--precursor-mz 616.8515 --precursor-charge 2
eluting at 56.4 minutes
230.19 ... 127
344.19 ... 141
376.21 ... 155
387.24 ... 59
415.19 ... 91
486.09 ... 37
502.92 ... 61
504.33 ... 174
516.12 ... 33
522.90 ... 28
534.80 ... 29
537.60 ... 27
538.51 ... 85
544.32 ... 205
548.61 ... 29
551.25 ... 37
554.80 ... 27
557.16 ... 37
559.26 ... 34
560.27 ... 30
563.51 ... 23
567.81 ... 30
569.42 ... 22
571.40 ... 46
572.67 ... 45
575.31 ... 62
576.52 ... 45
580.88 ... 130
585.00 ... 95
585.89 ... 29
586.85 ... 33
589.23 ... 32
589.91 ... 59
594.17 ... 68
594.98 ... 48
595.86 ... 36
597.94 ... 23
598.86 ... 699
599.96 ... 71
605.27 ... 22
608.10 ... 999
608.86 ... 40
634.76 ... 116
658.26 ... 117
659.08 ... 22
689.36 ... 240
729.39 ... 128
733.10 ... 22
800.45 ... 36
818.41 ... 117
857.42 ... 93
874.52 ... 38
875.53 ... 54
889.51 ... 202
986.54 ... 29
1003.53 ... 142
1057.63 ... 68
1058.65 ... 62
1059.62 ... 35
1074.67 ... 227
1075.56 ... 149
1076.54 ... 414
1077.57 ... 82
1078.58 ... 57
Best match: (tmt)-NAENAQK(tmt)
Certainty: 0.99
Chemical formula: C46[13C]8H91N13[15N]2O17 | Calculated mass: 1231.6926 Da | Measured neutral mass: 1231.688 Da | Residues whose order the peaks leave open: none
Peak labels: y1 = 376.21, y2 = 504.33, y3 = 575.31, y4 = 689.36, y5 = 818.41, y6 = 889.51, b1 = 344.19, b2 = 415.19, b3 = 544.32, b4 = 658.26, b5 = 729.39, b6 = 857.42, y5-H2O = 800.45, a2 = 387.24, parent-H2O²⁺ = 608.10, b4 M+1 = 659.08

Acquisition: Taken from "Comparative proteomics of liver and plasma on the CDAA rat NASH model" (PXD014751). Sampled organism(s): Rattus norvegicus. Experimental condition: strain: Han Wistar (RjHan:WI); time: 12 weeks on diet; diet: CDAA and CSAA animals mixed in one TMT plex. The protease here was trypsin. Instrument used: Orbitrap Fusion Lumos. Fragmentation used: CID. The fragment scans are low resolution (about ±0.5 m/z).